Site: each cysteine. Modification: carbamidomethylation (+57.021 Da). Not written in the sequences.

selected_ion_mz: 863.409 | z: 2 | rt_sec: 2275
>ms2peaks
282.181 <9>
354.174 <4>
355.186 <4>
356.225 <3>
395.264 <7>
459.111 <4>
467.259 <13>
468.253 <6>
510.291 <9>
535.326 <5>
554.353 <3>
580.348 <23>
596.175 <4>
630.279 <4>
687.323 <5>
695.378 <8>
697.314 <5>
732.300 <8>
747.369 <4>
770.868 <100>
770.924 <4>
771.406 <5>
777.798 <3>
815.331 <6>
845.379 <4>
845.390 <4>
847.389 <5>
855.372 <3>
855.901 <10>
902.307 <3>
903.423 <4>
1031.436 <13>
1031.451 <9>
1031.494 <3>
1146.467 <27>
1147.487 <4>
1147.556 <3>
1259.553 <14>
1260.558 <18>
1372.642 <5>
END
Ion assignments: internal-PAI = 282.181, b(4) = 354.174, internal-PAII = 395.264, b(5) = 467.259, internal-PAIID = 510.291, b(6) = 580.348, y(10)++ = 630.279, b(7) = 695.378, y(5) = 732.300, y(13)++ = 770.868, y(6) = 845.379, y(8) = 1031.451, y(9) = 1146.467, y(10) = 1259.553, y(10) isotope = 1260.558, y(11) = 1372.642
Interpretation: GQPAIIDGELY[Phospho]NEVK, probability 99%
Mods: phosphorylation on Y11
Elemental formula: C73H117N18O28P
Theoretical neutral mass: 1724.8022 Da
Share of listed intensity explained: 69%
Bond coverage: 7 of 14
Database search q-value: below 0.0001
From protein: Nuclear migration protein nudC (NUDC, Q9Y266)
Location: 213-227
Species: Homo sapiens
Residues the ladder does not order: G1-Q2, P3-A4, G8-E9, Y11-K15

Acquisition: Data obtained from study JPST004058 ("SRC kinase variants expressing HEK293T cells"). The material is from Homo sapiens. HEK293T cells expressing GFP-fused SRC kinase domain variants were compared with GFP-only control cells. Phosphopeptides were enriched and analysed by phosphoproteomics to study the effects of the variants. Proteins were cut into peptides with trypsin.